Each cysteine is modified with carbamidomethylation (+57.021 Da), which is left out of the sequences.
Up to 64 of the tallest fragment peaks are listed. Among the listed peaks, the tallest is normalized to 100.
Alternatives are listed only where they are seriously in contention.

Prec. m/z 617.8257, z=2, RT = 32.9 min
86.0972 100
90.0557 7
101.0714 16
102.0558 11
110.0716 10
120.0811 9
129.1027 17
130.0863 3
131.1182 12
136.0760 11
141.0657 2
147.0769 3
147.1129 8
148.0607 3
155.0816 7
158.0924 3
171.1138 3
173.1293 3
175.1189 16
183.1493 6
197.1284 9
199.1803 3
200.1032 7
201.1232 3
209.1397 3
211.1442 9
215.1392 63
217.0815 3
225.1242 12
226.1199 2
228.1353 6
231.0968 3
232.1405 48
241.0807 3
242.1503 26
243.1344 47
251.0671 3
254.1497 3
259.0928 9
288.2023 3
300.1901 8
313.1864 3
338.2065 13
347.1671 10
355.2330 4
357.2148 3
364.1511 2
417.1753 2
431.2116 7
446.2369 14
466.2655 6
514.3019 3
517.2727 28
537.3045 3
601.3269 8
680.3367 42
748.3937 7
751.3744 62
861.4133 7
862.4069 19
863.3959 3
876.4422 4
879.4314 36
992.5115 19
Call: ELLQAYAVDGR
Estimated confidence: confident, 99%
Mods: none; Monoisotopic mass: 1233.6354 Da; Backbone bonds with an ion: 9 of 10; From protein: Lipoprotein (MXAN_1162, Q1DD51); Protein positions: 665-675; Species: Myxococcus xanthus; Precursor neutral mass: 1233.637 Da
Identified fragments:
m/z 86.10: immonium L/I
m/z 101.07: immonium Q
m/z 102.06: a1
m/z 136.08: immonium Y
m/z 158.09: y1-NH3
m/z 171.11: int AV
m/z 175.12: y1
m/z 200.10: int QA
m/z 215.14: a2
m/z 225.12: b2-H2O
m/z 232.14: y2
m/z 242.15: int LQ
m/z 243.13: b2
m/z 313.19: int LQA
m/z 338.21: b3-H2O
m/z 347.17: y3
m/z 355.23: int LLQ
m/z 431.21: y8-H2O^2
m/z 446.24: y4
m/z 466.27: b4-H2O
m/z 517.27: y5
m/z 537.30: b5-H2O
m/z 680.34: y6
m/z 751.37: y7
m/z 861.41: y8-H2O
m/z 862.41: y8-NH3
m/z 879.43: y8
m/z 992.51: y9

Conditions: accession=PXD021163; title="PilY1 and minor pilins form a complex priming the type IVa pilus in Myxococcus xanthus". The biological material was derived from Myxococcus xanthus DK 1622. Sample conditions: strain: DK1622 derivative. Enzymatic digestion was performed using trypsin. Acquisition was done on Q Exactive.